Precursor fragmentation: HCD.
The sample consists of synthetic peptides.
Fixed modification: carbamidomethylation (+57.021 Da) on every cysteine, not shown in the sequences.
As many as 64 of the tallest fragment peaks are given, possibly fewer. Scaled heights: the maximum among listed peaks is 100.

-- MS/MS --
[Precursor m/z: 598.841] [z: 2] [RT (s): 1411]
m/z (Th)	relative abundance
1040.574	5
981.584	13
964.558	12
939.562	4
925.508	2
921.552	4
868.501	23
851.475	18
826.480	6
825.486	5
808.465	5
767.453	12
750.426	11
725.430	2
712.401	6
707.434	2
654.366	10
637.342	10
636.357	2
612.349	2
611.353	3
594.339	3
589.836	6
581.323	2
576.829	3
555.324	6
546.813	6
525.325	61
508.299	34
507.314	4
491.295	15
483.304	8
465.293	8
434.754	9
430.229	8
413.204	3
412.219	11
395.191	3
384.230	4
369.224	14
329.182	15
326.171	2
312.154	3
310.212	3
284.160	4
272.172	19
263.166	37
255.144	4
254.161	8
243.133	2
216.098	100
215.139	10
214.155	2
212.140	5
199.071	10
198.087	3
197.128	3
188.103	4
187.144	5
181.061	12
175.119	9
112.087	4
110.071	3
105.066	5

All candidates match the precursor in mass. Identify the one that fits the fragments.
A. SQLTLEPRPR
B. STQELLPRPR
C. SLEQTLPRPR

Answer: A, SQLTLEPRPR. b and y ion matches: 15 for A, 5 for B and 5 for C.

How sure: 99%
Annotation: {"216.098": "b2", "525.325": "y4", "508.299": "y4-NH3", "868.501": "y7", "272.172": "y2", "851.475": "y7-NH3", "491.295": "y8++", "329.182": "b3", "981.584": "y8", "964.558": "y8-NH3", "767.453": "y6", "412.219": "b4-H2O", "750.426": "y6-NH3", "637.342": "y5-NH3", "215.139": "internal-LT", "199.071": "b2-NH3", "654.366": "y5", "175.119": "y1", "434.754": "y7++", "254.161": "y2-H2O", "430.229": "b4", "589.836": "precursor-H2O++", "546.813": "y9-NH3++", "555.324": "y9++", "187.144": "internal-LT-CO", "255.144": "y2-NH3", "507.314": "y4-H2O", "188.103": "a2", "384.230": "y6++", "112.087": "imm. R-NH3", "198.087": "b2-H2O", "312.154": "b3-NH3", "413.204": "b4-NH3", "197.128": "internal-LT-H2O", "925.508": "b8", "243.133": "internal-LE", "636.357": "y5-H2O"}